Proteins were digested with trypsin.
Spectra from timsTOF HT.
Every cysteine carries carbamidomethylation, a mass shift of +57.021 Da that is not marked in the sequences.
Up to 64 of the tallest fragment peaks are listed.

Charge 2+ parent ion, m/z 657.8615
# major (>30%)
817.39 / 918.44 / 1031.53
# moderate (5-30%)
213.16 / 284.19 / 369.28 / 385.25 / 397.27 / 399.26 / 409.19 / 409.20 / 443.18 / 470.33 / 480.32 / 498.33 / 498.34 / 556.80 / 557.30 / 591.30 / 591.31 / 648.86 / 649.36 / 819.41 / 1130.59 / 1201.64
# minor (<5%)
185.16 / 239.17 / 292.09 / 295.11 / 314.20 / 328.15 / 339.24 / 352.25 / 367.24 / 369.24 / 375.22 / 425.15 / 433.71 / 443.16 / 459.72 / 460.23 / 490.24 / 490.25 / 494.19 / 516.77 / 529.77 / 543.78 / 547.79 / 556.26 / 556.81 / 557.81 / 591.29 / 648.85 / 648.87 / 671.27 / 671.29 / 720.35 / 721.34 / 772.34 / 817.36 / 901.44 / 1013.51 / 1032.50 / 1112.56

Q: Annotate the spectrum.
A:
375.22	y(3)
490.25	y(4)
591.30	y(5)
720.35	y(6)
817.39	y(7)
409.20	y(7)^2
918.44	y(8)
459.72	y(8)^2
1031.53	y(9)
1130.59	y(10)
1201.64	y(11)
284.19	b(3)
498.33	b(5)
1013.51	y(9)-18
556.80	y(10)-18^2
557.30	y(10)-17^2
480.32	b(5)-18
470.33	a(5)
648.86	precursor-18^2
649.36	precursor-17^2
328.15	int. TPE
385.25	int. AVLT
443.18	int. PETD
556.26	int. PETDI
671.29	int. PETDID

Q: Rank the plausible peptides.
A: LAVLTPETDIDK
Reliability: 0.99

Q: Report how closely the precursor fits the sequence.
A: From the calculated m/z, 657.8612, an error of +0.5 ppm follows.

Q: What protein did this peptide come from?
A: ATP citrate synthase (NEF87_000073, A0ABY6HKG4), residues 32 to 43.

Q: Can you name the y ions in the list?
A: y3, y4, y5, y6, y7, y8, y9, y10 and y11.

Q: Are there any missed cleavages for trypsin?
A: No site was missed.